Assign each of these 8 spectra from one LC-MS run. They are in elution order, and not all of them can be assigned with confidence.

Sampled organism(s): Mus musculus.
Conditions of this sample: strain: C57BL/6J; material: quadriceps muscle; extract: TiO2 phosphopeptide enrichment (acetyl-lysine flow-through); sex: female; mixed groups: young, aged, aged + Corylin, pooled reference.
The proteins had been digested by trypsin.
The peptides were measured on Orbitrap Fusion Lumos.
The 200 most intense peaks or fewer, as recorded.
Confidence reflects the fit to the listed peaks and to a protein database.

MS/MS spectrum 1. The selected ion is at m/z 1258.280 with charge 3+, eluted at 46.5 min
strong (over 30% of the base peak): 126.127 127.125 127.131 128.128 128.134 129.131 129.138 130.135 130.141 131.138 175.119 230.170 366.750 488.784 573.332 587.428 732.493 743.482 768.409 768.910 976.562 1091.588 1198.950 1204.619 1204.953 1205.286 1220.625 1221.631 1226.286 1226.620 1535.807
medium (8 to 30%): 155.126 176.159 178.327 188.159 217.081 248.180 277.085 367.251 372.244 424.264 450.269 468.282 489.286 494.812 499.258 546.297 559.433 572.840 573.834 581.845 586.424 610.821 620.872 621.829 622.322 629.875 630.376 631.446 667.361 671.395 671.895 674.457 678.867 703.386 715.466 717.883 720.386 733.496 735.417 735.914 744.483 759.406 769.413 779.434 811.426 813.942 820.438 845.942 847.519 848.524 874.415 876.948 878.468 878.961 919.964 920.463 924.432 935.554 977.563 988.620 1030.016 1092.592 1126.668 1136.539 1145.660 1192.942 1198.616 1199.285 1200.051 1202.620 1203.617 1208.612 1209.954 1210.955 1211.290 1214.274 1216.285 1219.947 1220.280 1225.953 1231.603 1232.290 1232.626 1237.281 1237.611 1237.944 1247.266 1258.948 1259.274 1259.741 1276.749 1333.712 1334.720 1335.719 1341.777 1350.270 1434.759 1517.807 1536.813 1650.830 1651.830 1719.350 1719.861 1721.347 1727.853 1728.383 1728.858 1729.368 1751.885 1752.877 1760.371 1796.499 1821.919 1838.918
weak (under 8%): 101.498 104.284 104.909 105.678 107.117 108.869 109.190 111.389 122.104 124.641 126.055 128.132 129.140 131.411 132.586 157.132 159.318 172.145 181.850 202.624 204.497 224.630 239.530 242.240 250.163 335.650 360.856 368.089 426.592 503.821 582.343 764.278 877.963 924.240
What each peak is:
y1+ 175.119
y3+ 631.446
y4+ 732.493
y4++ 366.750
y5+ 847.519
y5++ 424.264
y6+ 976.562
y6++ 488.784
y7+ 1091.588
y7++ 546.297
y8++ 610.821
y9+ 1333.712
y9++ 667.361
y10+ 1434.759
y10++ 717.883
y11+ 1535.807
y11++ 768.409
y12+ 1650.830
y13+ 1751.885
y14+ 1838.918
y14++ 919.964
b1+ 587.428
b2+ 674.457
b5+ 935.554
b5++ 468.282
b7++ 581.845
y4-NH3+ 715.466
y8-H2O+ 1202.620
y11-H2O+ 1517.807
y11-H2O++ 759.406
b3-H2O+ 743.482
b3-H2O++ 372.244
b7-NH3+ 1145.660
b7-H2O++ 572.840
b7-NH3++ 573.332
b8-NH3++ 629.875
b9-NH3++ 703.386
a1+ 559.433
int SE 217.081
int M[+15.9949]E 277.085
tag ion 230.170
reporter ion 126.127
reporter ion 127.125
reporter ion 127.131
reporter ion 128.128
reporter ion 128.132
reporter ion 128.134
reporter ion 129.131
reporter ion 129.138
reporter ion 129.140
reporter ion 130.135
reporter ion 130.141
reporter ion 131.138
y4++ isotope 367.251
y6++ isotope 489.286
b7-NH3++ isotope 573.834
b7++ isotope 582.343
b8-NH3++ isotope 630.376
y4+ isotope 733.496
b3-H2O+ isotope 744.483
y11++ isotope 768.910
y11++ 2nd isotope 769.413
y5+ isotope 848.524
y14++ isotope 920.463
y6+ isotope 977.563
y7+ isotope 1092.592
y8-H2O+ isotope 1203.617
y9+ isotope 1334.720
y9+ 2nd isotope 1335.719
y11+ isotope 1536.813
y12+ isotope 1651.830
y13+ isotope 1752.877
Assignment: [+229.1629]-K[+229.1629]SSSSVQLM[+15.9949]ES[+79.9663]SESTN[+0.9840]TTIEDEDTK[+229.1629]VR
Reliability: 90%
Explained intensity: 55%
Protein: Isoform Alpha KAP of Calcium/calmodulin-dependent protein kinase type II subunit alpha (Camk2a, P11798-2)
Protein positions: 42-68
Residues the ladder does not order: V6-Q7, L8-E13, K25-V26

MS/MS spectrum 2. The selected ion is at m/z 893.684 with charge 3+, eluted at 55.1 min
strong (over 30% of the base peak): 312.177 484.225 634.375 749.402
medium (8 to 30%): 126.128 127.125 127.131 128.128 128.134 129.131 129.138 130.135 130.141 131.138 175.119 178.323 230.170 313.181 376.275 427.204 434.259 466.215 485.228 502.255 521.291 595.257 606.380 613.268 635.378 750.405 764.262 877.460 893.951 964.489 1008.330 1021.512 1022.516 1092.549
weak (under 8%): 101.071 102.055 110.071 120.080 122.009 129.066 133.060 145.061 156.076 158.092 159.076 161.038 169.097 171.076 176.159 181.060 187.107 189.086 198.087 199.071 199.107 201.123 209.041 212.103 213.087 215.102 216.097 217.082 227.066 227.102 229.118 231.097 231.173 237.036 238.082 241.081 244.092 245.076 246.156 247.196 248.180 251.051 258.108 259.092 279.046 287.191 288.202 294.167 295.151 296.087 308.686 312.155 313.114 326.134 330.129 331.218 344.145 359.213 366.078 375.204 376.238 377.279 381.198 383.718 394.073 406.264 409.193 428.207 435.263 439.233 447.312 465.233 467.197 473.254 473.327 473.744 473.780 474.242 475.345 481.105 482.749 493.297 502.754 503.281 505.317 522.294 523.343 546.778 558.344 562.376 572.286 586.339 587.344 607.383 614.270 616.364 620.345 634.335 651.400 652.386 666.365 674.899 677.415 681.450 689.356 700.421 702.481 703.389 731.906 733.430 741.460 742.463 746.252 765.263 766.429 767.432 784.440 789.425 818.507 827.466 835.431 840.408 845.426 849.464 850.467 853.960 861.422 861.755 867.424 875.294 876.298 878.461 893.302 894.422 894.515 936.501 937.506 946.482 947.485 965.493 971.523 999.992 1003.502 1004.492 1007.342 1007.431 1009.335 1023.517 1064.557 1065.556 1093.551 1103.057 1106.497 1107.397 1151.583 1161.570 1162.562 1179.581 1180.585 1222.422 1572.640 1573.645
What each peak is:
y1+ 175.119
y2+ 312.177
y3+ 427.204
y4+ 484.225
y5+ 613.268
b1+ 287.191
b2+ 434.259
b3+ 521.291
b4+ 634.375
b5+ 749.402
b6+ 877.460
b7+ 964.489
b8+ 1021.512
b9+ 1092.549
b10+ 1179.581
b13+ 1572.640
y1-NH3+ 158.092
y2-H2O+ 294.167
y2-NH3+ 295.151
y3-H2O+ 409.193
y4-H2O+ 466.215
y4-NH3+ 467.197
y5-H2O+ 595.257
b3-H2O+ 503.281
b4-H2O+ 616.364
b7-H2O+ 946.482
b8-H2O+ 1003.502
b8-NH3+ 1004.492
b10-H2O+ 1161.570
a2+ 406.264
a3+ 493.297
a4+ 606.380
a6+ 849.464
a7+ 936.501
a9+ 1064.557
a10+ 1151.583
int GA 129.066
int SG 145.061
int AS 159.076
int DV-CO 187.107
int QS-H2O 198.087
int SL 201.123
int SC[+45.9877]-CO 209.041
int DV 215.102
int QS 216.097
int ED-CO 217.082
int ED-H2O 227.066
int LD 229.118
int SC[+45.9877] 237.036
int DQ 244.092
int ED 245.076
int C[+45.9877]E-CO 251.051
int C[+45.9877]E 279.046
int EDV-H2O 326.134
int DVD 330.129
int EDV 344.145
int SC[+45.9877]E 366.078
int C[+45.9877]ED 394.073
int SC[+45.9877]ED 481.105
Q immonium 101.071
E immonium 102.055
H immonium 110.071
F immonium 120.080
tag ion 230.170
reporter ion 126.128
reporter ion 127.125
reporter ion 127.131
reporter ion 128.128
reporter ion 128.134
reporter ion 129.131
reporter ion 129.138
reporter ion 130.135
reporter ion 130.141
reporter ion 131.138
tag ion isotope 231.173
y2+ isotope 313.181
y3+ isotope 428.207
b2+ isotope 435.263
y4+ isotope 485.228
b3+ isotope 522.294
a4+ isotope 607.383
y5+ isotope 614.270
b4+ isotope 635.378
b5+ isotope 750.405
a6+ isotope 850.467
b6+ isotope 878.461
a7+ isotope 937.506
b7-H2O+ isotope 947.485
b7+ isotope 965.493
b8+ isotope 1022.516
b8+ 2nd isotope 1023.517
a9+ isotope 1065.556
b9+ isotope 1093.551
b10+ isotope 1180.585
b13+ isotope 1573.645
Assignment: [+229.1629]-GFSLDQSGASC[+45.9877]EDVDEC[+45.9877]EGN[+0.9840]HR via the M+2 peak
Reliability: 90%
Explained intensity: 71%
Protein: Fibrillin-1 (Fbn1, Q61554)
Protein positions: 2557-2578
Residues the ladder does not order: C11-D13, V14-C17

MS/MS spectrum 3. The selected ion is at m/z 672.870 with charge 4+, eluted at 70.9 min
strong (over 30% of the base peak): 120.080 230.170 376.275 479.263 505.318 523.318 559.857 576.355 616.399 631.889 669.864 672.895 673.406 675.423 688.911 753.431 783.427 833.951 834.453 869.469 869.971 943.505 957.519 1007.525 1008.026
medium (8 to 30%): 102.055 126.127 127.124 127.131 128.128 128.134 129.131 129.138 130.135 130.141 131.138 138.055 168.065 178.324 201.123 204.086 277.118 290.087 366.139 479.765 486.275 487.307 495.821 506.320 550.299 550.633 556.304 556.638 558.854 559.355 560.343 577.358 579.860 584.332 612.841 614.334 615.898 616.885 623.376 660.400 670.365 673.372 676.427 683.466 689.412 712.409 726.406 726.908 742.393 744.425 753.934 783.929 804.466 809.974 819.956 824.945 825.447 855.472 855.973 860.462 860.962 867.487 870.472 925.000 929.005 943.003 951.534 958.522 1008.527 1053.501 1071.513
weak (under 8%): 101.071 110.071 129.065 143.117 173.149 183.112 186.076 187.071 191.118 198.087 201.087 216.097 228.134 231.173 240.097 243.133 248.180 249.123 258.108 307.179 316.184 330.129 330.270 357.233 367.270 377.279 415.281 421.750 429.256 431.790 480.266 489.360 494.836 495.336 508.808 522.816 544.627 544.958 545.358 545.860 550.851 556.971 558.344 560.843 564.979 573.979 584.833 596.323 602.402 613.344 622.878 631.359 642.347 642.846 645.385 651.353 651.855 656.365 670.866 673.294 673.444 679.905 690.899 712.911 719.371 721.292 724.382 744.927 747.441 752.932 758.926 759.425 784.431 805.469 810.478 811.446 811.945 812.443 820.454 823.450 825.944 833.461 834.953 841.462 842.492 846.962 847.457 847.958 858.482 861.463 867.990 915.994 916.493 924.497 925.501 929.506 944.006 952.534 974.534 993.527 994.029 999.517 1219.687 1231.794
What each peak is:
y1+ 376.275
y2+ 505.318
y3+ 576.355
y4+ 675.423
y5+ 804.466
y6+ 951.534
b4+ 842.492
b4++ 421.750
b5+ 957.519
b5++ 479.263
b7++ 584.332
b8++ 612.841
b9++ 669.864
b10++ 726.406
b11++ 783.427
b12++ 833.951
b12+++ 556.304
b13++ 869.469
b14++ 943.003
b15++ 1007.525
y2-H2O+ 487.307
y3-H2O+ 558.344
y11-NH3++ 724.382
b12-H2O++ 824.945
b13-H2O++ 860.462
b13-NH3++ 860.962
int NT-H2O 198.087
int AE 201.087
int NT 216.097
int NL 228.134
int FE-CO 249.123
int FE 277.118
E immonium 102.055
F immonium 120.080
tag ion 230.170
reporter ion 126.127
reporter ion 127.124
reporter ion 127.131
reporter ion 128.128
reporter ion 128.134
reporter ion 129.131
reporter ion 129.138
reporter ion 130.135
reporter ion 130.141
reporter ion 131.138
tag ion isotope 231.173
y1+ isotope 377.279
b5++ isotope 479.765
b5++ 2nd isotope 480.266
y2+ isotope 506.320
b12+++ isotope 556.638
b12+++ 2nd isotope 556.971
y3+ isotope 577.358
b7++ isotope 584.833
b8++ isotope 613.344
b9++ isotope 670.365
b9++ 2nd isotope 670.866
y4+ isotope 676.427
b10++ isotope 726.908
b11++ isotope 783.929
b11++ 2nd isotope 784.431
y5+ isotope 805.469
b12-H2O++ isotope 825.447
b12-H2O++ 2nd isotope 825.944
b12++ isotope 834.453
b12++ 2nd isotope 834.953
b13-NH3++ isotope 861.463
b13++ isotope 869.971
b13++ 2nd isotope 870.472
b14++ isotope 943.505
b14++ 2nd isotope 944.006
y6+ isotope 952.534
b5+ isotope 958.522
b15++ isotope 1008.026
b15++ 2nd isotope 1008.527
Assignment: [+229.1629]-LRK[+100.0160]DDPIGNLNTAFEVAEK[+229.1629]
Reliability: 75%

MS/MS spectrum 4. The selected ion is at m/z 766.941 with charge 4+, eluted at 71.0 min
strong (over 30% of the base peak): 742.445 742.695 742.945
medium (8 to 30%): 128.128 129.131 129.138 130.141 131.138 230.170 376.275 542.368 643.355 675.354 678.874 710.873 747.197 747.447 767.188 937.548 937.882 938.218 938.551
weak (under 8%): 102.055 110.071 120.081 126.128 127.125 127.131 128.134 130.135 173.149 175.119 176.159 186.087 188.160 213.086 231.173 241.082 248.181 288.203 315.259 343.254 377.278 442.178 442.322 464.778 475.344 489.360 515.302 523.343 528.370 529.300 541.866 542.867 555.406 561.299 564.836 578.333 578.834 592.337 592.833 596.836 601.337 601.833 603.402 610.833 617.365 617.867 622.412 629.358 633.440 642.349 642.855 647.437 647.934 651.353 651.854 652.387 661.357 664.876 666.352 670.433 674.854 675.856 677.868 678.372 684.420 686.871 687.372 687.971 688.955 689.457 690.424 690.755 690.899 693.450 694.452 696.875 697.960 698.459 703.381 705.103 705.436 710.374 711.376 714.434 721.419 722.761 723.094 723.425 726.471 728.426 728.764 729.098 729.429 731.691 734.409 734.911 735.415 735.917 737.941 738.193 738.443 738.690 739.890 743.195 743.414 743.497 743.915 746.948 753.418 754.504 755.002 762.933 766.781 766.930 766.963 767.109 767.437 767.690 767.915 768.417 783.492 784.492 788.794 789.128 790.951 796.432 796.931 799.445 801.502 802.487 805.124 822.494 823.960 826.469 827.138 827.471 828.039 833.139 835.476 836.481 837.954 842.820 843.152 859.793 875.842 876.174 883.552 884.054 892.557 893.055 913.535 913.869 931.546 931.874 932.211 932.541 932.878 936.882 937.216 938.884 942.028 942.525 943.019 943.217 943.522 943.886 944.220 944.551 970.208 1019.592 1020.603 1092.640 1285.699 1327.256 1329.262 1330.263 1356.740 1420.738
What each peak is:
y1+ 376.275
y2+ 489.360
y3+ 603.402
y5+ 801.502
y8++ 601.337
b1+ 343.254
b2+ 442.322
b3+ 555.406
b5+ 726.471
b6++ 542.368
b8++ 647.437
b9++ 737.941
y5-H2O+ 783.492
y8-H2O++ 592.337
y14-H3PO4++ 942.028
b9-H3PO4++ 688.955
a1+ 315.259
E immonium 102.055
F immonium 120.081
tag ion 230.170
reporter ion 126.128
reporter ion 127.125
reporter ion 127.131
reporter ion 128.128
reporter ion 128.134
reporter ion 129.131
reporter ion 129.138
reporter ion 130.135
reporter ion 130.141
reporter ion 131.138
tag ion isotope 231.173
y1+ isotope 377.278
b6++ isotope 542.867
y8-H2O++ isotope 592.833
b8++ isotope 647.934
b9-H3PO4++ isotope 689.457
b9++ isotope 738.443
y5-H2O+ isotope 784.492
y14-H3PO4++ isotope 942.525
y14-H3PO4++ 2nd isotope 943.019
y14-H3PO4++ 3rd isotope 943.522
Assignment: [+229.1629]-LVINGK[+229.1629]PIT[+79.9663]IFQERDPTNIK[+229.1629] via the M+1 peak
Reliability: 90%
Explained intensity: 21%
Residues the ladder does not order: N4-G5, P7-I8, I10-Q12, E13-D15, P16-T17

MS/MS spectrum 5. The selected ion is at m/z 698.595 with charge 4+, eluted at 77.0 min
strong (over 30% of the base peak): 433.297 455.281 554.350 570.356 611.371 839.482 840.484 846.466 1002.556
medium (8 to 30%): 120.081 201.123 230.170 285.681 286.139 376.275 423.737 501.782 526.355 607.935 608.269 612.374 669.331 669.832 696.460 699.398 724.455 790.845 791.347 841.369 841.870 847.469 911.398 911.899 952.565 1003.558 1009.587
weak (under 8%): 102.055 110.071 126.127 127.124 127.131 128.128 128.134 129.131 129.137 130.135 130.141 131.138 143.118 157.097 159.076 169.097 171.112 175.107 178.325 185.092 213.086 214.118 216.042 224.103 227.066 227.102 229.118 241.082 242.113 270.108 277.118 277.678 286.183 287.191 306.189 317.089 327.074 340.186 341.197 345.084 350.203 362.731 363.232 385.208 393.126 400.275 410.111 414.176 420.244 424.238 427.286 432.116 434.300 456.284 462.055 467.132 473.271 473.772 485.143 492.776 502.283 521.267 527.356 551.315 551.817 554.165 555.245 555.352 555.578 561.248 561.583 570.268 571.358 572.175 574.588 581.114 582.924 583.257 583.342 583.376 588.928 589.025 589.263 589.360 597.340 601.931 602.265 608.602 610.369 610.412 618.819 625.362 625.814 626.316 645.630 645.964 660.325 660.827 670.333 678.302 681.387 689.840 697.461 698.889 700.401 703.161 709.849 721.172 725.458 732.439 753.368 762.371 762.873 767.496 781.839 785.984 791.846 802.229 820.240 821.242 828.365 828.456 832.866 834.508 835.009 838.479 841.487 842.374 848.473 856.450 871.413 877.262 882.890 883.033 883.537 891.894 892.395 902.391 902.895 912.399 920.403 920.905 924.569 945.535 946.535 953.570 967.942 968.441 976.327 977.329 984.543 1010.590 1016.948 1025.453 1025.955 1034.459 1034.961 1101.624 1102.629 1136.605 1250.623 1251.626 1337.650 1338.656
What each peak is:
y1+ 376.275
y2+ 433.297
y3+ 570.356
y3++ 285.681
y4++ 350.203
y5+ 846.466
y5++ 423.737
y6+ 945.535
y6++ 473.271
y7+ 1002.556
y7++ 501.782
y8+ 1101.624
y8++ 551.315
y9+ 1250.623
y9++ 625.814
y10+ 1337.650
y10++ 669.331
y13++ 891.894
y14++ 920.403
y16++ 1034.459
b1+ 287.191
b3+ 455.281
b4+ 554.350
b5+ 611.371
b6+ 724.455
b7+ 839.482
b8+ 952.565
b9+ 1009.587
y4-H2O+ 681.387
y10-H2O++ 660.325
y13-H2O++ 882.890
y14-H3PO4++ 871.413
y14-H2O++ 911.398
y15-H2O++ 967.942
y16-H2O++ 1025.453
y16-NH3++ 1025.955
a3+ 427.286
a4+ 526.355
a5+ 583.376
a6+ 696.460
a8+ 924.569
int AV-CO 143.118
int VG 157.097
int PA 169.097
int AV 171.112
int ID-CO 201.123
int ID 229.118
int FQ[+0.9840] 277.118
int GID 286.139
int VGID 385.208
int SC[+45.9877]VG 393.126
int FQ[+0.9840]H 414.176
H immonium 110.071
F immonium 120.081
tag ion 230.170
reporter ion 126.127
reporter ion 127.124
reporter ion 127.131
reporter ion 128.128
reporter ion 128.134
reporter ion 129.131
reporter ion 129.137
reporter ion 130.135
reporter ion 130.141
reporter ion 131.138
y3++ isotope 286.183
y5++ isotope 424.238
y2+ isotope 434.300
b3+ isotope 456.284
y6++ isotope 473.772
y7++ isotope 502.283
a4+ isotope 527.356
y8++ isotope 551.817
b4+ isotope 555.352
y3+ isotope 571.358
b5+ isotope 612.374
y9++ isotope 626.316
y10-H2O++ isotope 660.827
y10++ isotope 669.832
y10++ 2nd isotope 670.333
a6+ isotope 697.461
b6+ isotope 725.458
b7+ isotope 840.484
b7+ 2nd isotope 841.487
y5+ isotope 847.469
y5+ 2nd isotope 848.473
y13++ isotope 892.395
y14-H2O++ isotope 911.899
y14-H2O++ 2nd isotope 912.399
y14++ isotope 920.905
y6+ isotope 946.535
b8+ isotope 953.570
y15-H2O++ isotope 968.441
y7+ isotope 1003.558
b9+ isotope 1010.590
y16++ isotope 1034.961
y8+ isotope 1102.629
y9+ isotope 1251.626
y10+ isotope 1338.656
Assignment: [+229.1629]-GPAVGIDLGT[+79.9663]TYSC[+45.9877]VGVFQ[+0.9840]HGK[+229.1629]
Reliability: 90%
Explained intensity: 74%
Protein: Heat shock cognate 71 kDa protein (Hspa8, P63017)
Protein positions: 4-25
Residues the ladder does not order: P2-A3, T10-Y12

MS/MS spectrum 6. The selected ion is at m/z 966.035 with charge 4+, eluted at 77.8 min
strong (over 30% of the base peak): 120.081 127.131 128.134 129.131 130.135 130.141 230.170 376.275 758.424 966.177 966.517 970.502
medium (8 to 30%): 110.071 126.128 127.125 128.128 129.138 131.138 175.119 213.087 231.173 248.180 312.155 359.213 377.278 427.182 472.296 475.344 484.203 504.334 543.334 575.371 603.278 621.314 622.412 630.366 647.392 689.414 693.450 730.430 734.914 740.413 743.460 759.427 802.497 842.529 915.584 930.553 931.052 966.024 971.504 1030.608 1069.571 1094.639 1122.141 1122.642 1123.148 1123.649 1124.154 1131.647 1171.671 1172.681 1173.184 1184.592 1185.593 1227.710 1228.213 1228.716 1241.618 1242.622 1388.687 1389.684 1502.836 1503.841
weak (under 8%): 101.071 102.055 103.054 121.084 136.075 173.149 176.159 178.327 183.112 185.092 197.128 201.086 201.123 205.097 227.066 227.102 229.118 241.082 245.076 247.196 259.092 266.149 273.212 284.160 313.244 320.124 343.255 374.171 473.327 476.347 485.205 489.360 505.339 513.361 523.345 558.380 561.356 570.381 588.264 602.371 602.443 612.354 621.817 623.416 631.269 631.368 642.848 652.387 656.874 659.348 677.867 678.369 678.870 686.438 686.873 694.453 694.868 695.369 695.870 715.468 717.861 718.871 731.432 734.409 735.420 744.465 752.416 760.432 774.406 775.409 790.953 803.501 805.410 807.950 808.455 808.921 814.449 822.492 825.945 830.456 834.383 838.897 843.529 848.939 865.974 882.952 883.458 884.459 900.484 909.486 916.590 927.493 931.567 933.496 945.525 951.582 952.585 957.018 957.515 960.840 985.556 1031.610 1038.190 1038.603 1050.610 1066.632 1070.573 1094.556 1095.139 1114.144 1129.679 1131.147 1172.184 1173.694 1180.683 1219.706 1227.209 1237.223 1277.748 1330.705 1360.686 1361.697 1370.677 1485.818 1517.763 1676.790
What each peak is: none made
Assignment: unassigned

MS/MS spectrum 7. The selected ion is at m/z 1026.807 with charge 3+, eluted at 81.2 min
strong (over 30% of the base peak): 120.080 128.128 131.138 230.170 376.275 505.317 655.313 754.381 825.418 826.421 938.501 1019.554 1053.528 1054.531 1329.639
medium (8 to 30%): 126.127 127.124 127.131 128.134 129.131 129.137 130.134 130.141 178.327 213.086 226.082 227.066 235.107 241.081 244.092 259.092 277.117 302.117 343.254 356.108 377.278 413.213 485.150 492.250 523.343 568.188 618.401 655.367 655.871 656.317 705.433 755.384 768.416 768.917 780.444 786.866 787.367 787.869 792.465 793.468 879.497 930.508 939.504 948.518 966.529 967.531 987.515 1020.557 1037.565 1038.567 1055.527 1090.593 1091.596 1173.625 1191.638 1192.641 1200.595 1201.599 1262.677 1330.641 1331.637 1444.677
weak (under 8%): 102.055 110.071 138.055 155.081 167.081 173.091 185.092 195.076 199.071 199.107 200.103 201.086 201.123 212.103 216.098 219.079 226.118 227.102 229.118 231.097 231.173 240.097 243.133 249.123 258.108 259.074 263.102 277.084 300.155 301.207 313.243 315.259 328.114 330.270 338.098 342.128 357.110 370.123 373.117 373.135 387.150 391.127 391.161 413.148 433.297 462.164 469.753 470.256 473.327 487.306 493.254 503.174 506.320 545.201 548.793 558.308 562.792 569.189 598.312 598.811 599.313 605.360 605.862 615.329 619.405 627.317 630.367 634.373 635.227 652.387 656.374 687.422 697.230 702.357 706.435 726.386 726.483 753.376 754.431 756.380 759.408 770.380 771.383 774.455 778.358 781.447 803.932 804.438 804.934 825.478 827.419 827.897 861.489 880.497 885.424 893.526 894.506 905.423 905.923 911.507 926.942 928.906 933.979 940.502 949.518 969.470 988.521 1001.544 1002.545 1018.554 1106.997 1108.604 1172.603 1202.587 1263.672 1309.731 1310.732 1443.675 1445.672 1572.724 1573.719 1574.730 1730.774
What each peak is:
y1+ 376.275
y2+ 505.317
y3+ 618.401
y4+ 705.433
y5+ 792.465
y6+ 879.497
y7+ 966.529
y8+ 1037.565
y9+ 1108.604
b1+ 343.254
b2+ 492.250
b3+ 655.313
b4+ 754.381
b5+ 825.418
b6+ 938.501
b7+ 1053.528
b8+ 1200.595
b9+ 1329.639
y2-H2O+ 487.306
y4-H2O+ 687.422
y5-H2O+ 774.455
y6-H2O+ 861.489
y7-H2O+ 948.518
y8-H2O+ 1019.554
y9-H2O+ 1090.593
y10-H3PO4+ 1191.638
y11-H3PO4+ 1262.677
y14-H2O+ 1730.774
a1+ 315.259
a3+ 627.317
a4+ 726.386
a8+ 1172.603
int SL 201.123
int LD 229.118
int DF-CO 235.107
int EQ-H2O 240.097
int LE 243.133
int FE-CO 249.123
int EQ 258.108
int DF 263.102
int FE 277.117
int ALD 300.155
int EQE 387.150
E immonium 102.055
F immonium 120.080
tag ion 230.170
reporter ion 126.127
reporter ion 127.124
reporter ion 127.131
reporter ion 128.128
reporter ion 128.134
reporter ion 129.131
reporter ion 129.137
reporter ion 130.134
reporter ion 130.141
reporter ion 131.138
tag ion isotope 231.173
y1+ isotope 377.278
b2+ isotope 493.254
y2+ isotope 506.320
y3+ isotope 619.405
b3+ isotope 656.317
y4+ isotope 706.435
b4+ isotope 755.384
b4+ 2nd isotope 756.380
y5+ isotope 793.468
b5+ isotope 826.421
b5+ 2nd isotope 827.419
y6+ isotope 880.497
b6+ isotope 939.504
b6+ 2nd isotope 940.502
y7-H2O+ isotope 949.518
y7+ isotope 967.531
y8-H2O+ isotope 1020.557
y8+ isotope 1038.567
b7+ isotope 1054.531
b7+ 2nd isotope 1055.527
y9-H2O+ isotope 1091.596
y10-H3PO4+ isotope 1192.641
b8+ isotope 1201.599
y11-H3PO4+ isotope 1263.672
b9+ isotope 1330.641
b9+ 2nd isotope 1331.637
Assignment: [+229.1629]-LC[+45.9877]YVALDFEQEMAT[+79.9663]AASSSSLEK[+229.1629] via the M+1 peak
Reliability: 60%
Alternative assignments: [+229.1629]-LC[+45.9877]YVALDFEQ[+0.9840]EMAT[+79.9663]AASSSSLEK[+229.1629], 35%

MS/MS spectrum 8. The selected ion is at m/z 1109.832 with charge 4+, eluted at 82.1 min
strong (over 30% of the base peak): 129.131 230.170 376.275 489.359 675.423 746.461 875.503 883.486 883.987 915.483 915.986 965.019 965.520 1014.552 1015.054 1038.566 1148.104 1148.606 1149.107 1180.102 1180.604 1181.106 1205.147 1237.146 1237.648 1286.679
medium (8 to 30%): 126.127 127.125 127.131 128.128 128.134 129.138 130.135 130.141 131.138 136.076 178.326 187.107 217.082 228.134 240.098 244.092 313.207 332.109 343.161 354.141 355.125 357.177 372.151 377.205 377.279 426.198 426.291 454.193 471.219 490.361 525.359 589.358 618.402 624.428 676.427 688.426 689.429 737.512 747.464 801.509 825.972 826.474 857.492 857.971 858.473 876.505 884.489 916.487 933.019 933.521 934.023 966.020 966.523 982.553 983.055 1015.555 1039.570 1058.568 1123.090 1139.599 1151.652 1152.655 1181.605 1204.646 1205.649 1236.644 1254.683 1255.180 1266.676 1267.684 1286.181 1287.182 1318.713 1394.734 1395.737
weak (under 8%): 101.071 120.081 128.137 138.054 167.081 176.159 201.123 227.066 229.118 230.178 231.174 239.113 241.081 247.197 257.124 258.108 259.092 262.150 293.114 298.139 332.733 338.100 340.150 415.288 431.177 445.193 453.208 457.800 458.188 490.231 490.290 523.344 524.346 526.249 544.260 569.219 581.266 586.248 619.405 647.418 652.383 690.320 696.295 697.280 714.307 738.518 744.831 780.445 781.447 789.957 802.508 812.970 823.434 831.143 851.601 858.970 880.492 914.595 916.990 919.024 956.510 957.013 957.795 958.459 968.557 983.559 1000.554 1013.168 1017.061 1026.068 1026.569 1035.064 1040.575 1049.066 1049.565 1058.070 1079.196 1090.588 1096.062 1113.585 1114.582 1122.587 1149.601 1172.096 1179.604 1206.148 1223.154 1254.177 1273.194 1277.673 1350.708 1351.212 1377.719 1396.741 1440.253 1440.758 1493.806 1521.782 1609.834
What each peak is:
y1+ 376.275
y2+ 489.359
y3+ 618.402
y4+ 675.423
y5+ 746.461
y6+ 875.503
y7+ 1038.566
y8+ 1151.652
y9+ 1266.676
y10+ 1394.734
y11+ 1493.806
y26+++ 1079.196
b1+ 377.205
b2+ 490.290
b3+ 589.358
b4+ 688.426
b5+ 801.509
b6+ 914.595
b13++ 857.971
b14++ 915.483
b15++ 965.019
b16++ 1014.552
b17++ 1058.070
b18++ 1122.587
b19++ 1180.102
b20++ 1236.644
b21++ 1286.181
y6-H2O+ 857.492
y10-NH3+ 1377.719
b2-CH4SO+ 426.291
b3-CH4SO+ 525.359
b4-CH4SO+ 624.428
b5-CH4SO+ 737.512
b15-NH3++ 956.510
b17-H2O++ 1049.066
b18-H2O++ 1113.585
b21-NH3++ 1277.673
int VS 187.107
int DL-CO 201.123
int SE 217.082
int VQ 228.134
int DL 229.118
int EAG-H2O 240.098
int EN 244.092
int QQ 257.124
int EAG 258.108
int YE 293.114
int SED 332.109
int QDV 343.161
int QDL 357.177
int QQD 372.151
int VSED 431.177
int SEDL 445.193
int DVQD 458.188
int VQQD 471.219
Q immonium 101.071
Y immonium 136.076
tag ion 230.170
reporter ion 126.127
reporter ion 127.125
reporter ion 127.131
reporter ion 128.128
reporter ion 128.134
reporter ion 128.137
reporter ion 129.131
reporter ion 129.138
reporter ion 130.135
reporter ion 130.141
reporter ion 131.138
tag ion isotope 231.174
y1+ isotope 377.279
y2+ isotope 490.361
y3+ isotope 619.405
y4+ isotope 676.427
b4+ isotope 689.429
b5-CH4SO+ isotope 738.518
y5+ isotope 747.464
b5+ isotope 802.508
b13++ isotope 858.473
b13++ 2nd isotope 858.970
y6+ isotope 876.505
b14++ isotope 915.986
b14++ 2nd isotope 916.487
b14++ 3rd isotope 916.990
b15-NH3++ isotope 957.013
b15++ isotope 965.520
b15++ 2nd isotope 966.020
b15++ 3rd isotope 966.523
b16++ isotope 1015.054
b16++ 2nd isotope 1015.555
y7+ isotope 1039.570
y7+ 2nd isotope 1040.575
b17-H2O++ isotope 1049.565
b17++ isotope 1058.568
b18++ isotope 1123.090
y8+ isotope 1152.655
b19++ isotope 1180.604
b19++ 2nd isotope 1181.106
b19++ 3rd isotope 1181.605
b20++ isotope 1237.146
b20++ 2nd isotope 1237.648
y9+ isotope 1267.684
b21++ isotope 1286.679
b21++ 2nd isotope 1287.182
y10+ isotope 1395.737
y10+ 2nd isotope 1396.741
Assignment: [+229.1629]-M[+15.9949]LVVLLQGTRENDDVVSEDLVQQDVQDLYEAGELK[+229.1629] via the M+1 peak
Reliability: 90%
Explained intensity: 69%
Residues the ladder does not order: Q7-T9, R10-D13, Q22-D24